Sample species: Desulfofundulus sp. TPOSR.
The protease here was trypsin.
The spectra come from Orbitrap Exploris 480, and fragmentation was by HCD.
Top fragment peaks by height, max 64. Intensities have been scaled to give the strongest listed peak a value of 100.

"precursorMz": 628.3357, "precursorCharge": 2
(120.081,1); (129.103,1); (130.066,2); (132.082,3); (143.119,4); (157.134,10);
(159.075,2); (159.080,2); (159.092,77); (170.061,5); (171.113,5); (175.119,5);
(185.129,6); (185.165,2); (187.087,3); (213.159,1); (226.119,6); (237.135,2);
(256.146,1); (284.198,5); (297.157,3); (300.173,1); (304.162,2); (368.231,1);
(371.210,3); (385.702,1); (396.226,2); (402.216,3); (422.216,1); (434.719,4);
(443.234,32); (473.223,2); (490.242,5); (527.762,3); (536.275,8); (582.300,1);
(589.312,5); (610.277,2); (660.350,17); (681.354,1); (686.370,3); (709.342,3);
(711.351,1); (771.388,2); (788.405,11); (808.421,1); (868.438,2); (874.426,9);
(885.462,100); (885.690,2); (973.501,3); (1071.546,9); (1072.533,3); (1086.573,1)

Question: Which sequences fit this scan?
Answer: ALWPQAVWER (0.99)

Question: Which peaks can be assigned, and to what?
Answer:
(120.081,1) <?>; (129.103,1) <?>; (130.066,2) <?>; (132.082,3) <?>; (143.119,4) <internal AV-CO>; (157.134,10) <a2>;
(159.075,2) <?>; (159.080,2) <?>; (159.092,77) <Imm-W>; (170.061,5) <?>; (171.113,5) <internal AV>; (175.119,5) <y1>;
(185.129,6) <b2>; (185.165,2) <?>; (187.087,3) <?>; (213.159,1) <?>; (226.119,6) <internal PQ>; (237.135,2) <?>;
(256.146,1) <?>; (284.198,5) <?>; (297.157,3) <internal PQA>; (300.173,1) <internal LW>; (304.162,2) <y2>; (368.231,1) <?>;
(371.210,3) <b3>; (385.702,1) <y6-H2O++>; (396.226,2) <internal PQAV>; (402.216,3) <?>; (422.216,1) <?>; (434.719,4) <y7-NH3++>;
(443.234,32) <y7++>; (473.223,2) <?>; (490.242,5) <y3>; (527.762,3) <y8-NH3++>; (536.275,8) <y8++>; (582.300,1) <?>;
(589.312,5) <y4>; (610.277,2) <?>; (660.350,17) <y5>; (681.354,1) <?>; (686.370,3) <?>; (709.342,3) <?>;
(711.351,1) <internal PQAVWE>; (771.388,2) <y6-NH3>; (788.405,11) <y6>; (808.421,1) <?>; (868.438,2) <y7-NH3>; (874.426,9) <?>;
(885.462,100) <y7>; (885.690,2) <?>; (973.501,3) <?>; (1071.546,9) <y8>; (1072.533,3) <?>; (1086.573,1) <?>

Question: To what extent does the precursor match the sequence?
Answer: Against the calculated m/z of 628.3327, the error is +4.7 ppm.

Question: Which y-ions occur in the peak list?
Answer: y1, y2, y3, y4, y5, y6, y7 and y8.

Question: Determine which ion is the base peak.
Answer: m/z 885.462 represents y7, namely the last 7 residues (PQAVWER), charge 1+.

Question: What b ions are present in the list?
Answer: b2 and b3.